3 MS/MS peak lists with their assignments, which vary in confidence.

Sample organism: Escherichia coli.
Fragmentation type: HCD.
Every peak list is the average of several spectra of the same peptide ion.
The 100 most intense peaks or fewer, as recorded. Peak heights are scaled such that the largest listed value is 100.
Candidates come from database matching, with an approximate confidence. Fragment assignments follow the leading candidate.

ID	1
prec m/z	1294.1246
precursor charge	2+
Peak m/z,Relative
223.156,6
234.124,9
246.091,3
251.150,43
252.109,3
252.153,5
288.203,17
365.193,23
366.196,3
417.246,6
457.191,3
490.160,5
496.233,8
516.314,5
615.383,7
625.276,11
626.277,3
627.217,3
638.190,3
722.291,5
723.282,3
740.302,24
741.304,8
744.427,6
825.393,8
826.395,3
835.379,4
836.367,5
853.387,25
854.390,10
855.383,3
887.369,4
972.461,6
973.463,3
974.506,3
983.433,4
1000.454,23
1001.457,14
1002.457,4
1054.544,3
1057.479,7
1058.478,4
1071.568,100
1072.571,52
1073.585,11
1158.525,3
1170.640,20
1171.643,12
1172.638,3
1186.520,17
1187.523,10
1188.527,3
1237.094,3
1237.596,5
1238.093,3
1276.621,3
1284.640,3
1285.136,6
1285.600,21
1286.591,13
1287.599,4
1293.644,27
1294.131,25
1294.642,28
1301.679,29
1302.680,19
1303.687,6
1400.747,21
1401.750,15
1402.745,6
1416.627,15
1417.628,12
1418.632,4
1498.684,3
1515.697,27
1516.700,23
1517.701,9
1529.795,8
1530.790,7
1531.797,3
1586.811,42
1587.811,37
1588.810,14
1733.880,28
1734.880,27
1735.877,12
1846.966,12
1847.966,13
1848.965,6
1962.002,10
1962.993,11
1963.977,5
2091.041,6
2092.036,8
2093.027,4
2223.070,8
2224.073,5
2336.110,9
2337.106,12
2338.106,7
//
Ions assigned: 288.20 -> y2 +IR | 417.25 -> y3 +E | 516.31 -> y4 +V | 615.38 -> y5 +V | 744.43 -> y6 +E | 1071.57 -> y9 +PTE | 1170.64 -> y10 +V | 1301.68 -> y11 +M | 1400.75 -> y12 +V | 1529.80 -> y13 +E | 1586.81 -> y14 +G | 1733.88 -> y15 +F | 1846.97 -> y16 +L | 1962.00 -> y17 +D | 2091.04 -> y18 +E | 251.15 -> b2 +LH | 1054.54 -> y9-NH3 | 723.28 -> b6-H2O | 836.37 -> b7-H2O | 983.43 -> b8-H2O | 1498.68 -> b13-H2O | 223.16 -> a2 | 1294.13 -> precursor(2+) | 457.19 -> internal PTEE | 252.15 -> b2 iso1 | 1072.57 -> y9 iso1 | 1073.59 -> y9 iso2 | 1171.64 -> y10 iso1 | 1172.64 -> y10 iso2 | 1294.64 -> precursor(2+) iso1 | 1302.68 -> y11 iso1 | 1303.69 -> y11 iso2 | 1401.75 -> y12 iso1 | 1402.75 -> y12 iso2 | 1530.79 -> y13 iso1 | 1531.80 -> y13 iso2 | 1587.81 -> y14 iso1 | 1588.81 -> y14 iso2 | 1734.88 -> y15 iso1 | 1735.88 -> y15 iso2 | 1847.97 -> y16 iso1 | 1848.97 -> y16 iso2 | 1962.99 -> y17 iso1 | 1963.98 -> y17 iso2 | 2092.04 -> y18 iso1 | 2093.03 -> y18 iso2
Peptide candidates:
#1 LHN[Deamidated]MEDLFGEVMVPTEEVVEIR: near certain, 99%
From protein: Transcription termination/antitermination protein NusG (nusG, P0AFG0); Location: 32-53

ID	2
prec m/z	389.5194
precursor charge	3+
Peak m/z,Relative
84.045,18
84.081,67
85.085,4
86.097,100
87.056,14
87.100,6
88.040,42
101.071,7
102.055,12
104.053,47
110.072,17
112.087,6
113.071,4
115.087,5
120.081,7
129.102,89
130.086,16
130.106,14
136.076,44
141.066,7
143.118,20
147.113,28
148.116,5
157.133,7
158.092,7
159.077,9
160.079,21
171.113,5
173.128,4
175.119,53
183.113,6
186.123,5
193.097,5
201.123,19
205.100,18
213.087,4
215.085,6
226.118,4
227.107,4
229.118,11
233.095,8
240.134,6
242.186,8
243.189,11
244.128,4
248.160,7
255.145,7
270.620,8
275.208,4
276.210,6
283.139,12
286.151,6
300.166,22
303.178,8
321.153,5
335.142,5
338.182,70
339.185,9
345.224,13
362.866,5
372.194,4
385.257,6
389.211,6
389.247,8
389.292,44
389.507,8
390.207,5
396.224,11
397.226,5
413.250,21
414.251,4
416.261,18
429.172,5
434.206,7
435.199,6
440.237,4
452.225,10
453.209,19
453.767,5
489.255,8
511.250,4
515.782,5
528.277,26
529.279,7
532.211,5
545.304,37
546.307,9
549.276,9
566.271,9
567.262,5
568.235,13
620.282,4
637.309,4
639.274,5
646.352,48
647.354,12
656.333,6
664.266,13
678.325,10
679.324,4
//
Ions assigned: 175.12 -> y1 +R | 338.18 -> y2 +Y | 453.21 -> y3 +N[Deamidated] | 227.11 -> y3(2+) | 568.24 -> y4 +N[Deamidated] | 639.27 -> y5 +A | 186.12 -> b2 +KG | 300.17 -> b3 +N | 413.25 -> b4 +L | 528.28 -> b5 +D | 158.09 -> y1-NH3 | 321.15 -> y2-NH3 | 435.20 -> y3-H2O | 283.14 -> b3-NH3 | 396.22 -> b4-NH3 | 511.25 -> b5-NH3 | 385.26 -> a4 | 84.08 -> immonium K-NH3 | 86.10 -> immonium L/I | 87.06 -> immonium N | 88.04 -> immonium D | 112.09 -> immonium R-NH3 | 136.08 -> immonium Y | 85.09 -> immonium K-NH3 iso1 | 87.10 -> immonium L/I iso1 | 339.19 -> y2 iso1 | 397.23 -> b4-NH3 iso1 | 414.25 -> b4 iso1 | 529.28 -> b5 iso1
Peptide candidates:
#1 KGNLDAN[Deamidated]N[Deamidated]YR: near certain, 99%
From protein: 5-methyltetrahydropteroyltriglutamate--homocysteine methyltransferase (metE, P25665); Location: 449-458

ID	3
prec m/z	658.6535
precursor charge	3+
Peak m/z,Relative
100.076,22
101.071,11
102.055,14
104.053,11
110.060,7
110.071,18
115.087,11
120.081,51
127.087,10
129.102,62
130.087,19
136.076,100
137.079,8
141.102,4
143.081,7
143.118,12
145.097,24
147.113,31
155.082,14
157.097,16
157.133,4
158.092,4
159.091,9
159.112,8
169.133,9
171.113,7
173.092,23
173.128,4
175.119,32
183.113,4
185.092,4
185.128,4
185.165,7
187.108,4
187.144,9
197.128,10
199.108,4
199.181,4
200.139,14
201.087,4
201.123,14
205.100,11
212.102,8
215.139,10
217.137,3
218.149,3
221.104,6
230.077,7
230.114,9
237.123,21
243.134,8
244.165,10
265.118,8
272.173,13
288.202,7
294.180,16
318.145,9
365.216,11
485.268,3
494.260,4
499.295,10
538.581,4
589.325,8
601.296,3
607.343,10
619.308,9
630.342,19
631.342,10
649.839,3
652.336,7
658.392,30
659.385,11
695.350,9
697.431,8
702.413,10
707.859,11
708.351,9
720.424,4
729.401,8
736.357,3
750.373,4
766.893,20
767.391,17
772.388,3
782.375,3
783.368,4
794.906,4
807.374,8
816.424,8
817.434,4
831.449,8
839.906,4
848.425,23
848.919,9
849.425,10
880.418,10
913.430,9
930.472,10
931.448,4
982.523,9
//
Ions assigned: 175.12 -> y1 +R | 272.17 -> y2 +P | 499.30 -> y4 +QV | 630.34 -> y5 +M | 729.40 -> y6 +V | 365.22 -> y6(2+) | 816.42 -> y7 +S | 931.45 -> y8 +N[Deamidated] | 619.31 -> b5 | 880.42 -> b7 +FN | 158.09 -> y1-NH3 | 913.43 -> y8-H2O | 237.12 -> b4-NH3(2+) | 601.30 -> b5-H2O | 318.15 -> internal SVM | 101.07 -> immonium Q | 102.06 -> immonium E | 104.05 -> immonium M | 120.08 -> immonium F | 136.08 -> immonium Y | 137.08 -> immonium Y iso1 | 631.34 -> y5 iso1 | 817.43 -> y7 iso1
Peptide candidates:
#1 KLM[Oxidation]TEFNYN[Deamidated]SVMQVPR: likely, 70%
#2 KLM[Oxidation]TEFN[Deamidated]YNSVMQVPR: long shot, 30%
These differ only in where the modification sits.
From protein: Large ribosomal subunit protein uL5 (rplE, P62399); Location: 15-30